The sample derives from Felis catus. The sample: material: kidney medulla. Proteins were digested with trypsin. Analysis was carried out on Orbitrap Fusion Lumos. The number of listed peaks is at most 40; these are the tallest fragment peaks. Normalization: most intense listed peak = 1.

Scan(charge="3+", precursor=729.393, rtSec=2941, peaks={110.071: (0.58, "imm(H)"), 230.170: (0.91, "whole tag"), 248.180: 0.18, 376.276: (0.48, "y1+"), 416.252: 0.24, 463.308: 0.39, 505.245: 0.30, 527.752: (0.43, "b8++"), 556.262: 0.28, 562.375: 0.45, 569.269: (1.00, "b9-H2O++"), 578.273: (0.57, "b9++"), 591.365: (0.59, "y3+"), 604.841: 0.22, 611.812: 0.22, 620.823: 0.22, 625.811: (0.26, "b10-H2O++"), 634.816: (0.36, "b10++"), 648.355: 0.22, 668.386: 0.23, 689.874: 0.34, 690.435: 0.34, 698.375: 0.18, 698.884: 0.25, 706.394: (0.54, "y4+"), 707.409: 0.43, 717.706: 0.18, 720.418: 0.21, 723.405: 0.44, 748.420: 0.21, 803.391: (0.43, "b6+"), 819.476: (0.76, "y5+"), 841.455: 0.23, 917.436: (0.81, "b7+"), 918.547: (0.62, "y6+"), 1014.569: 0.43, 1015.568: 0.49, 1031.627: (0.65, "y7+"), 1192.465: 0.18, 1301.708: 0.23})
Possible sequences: {"(+229.16)-DVAC(+57.02)GANHTLVLDSQK(+229.16)": "99%"}
Mods: a TMT 6/10/11-plex tag on the N-terminus, carbamidomethylation on C4 and a TMT 6/10/11-plex tag on K16 | Matched intensity: 56% | Bonds covered: 9 of 15 | Organism: Felis catus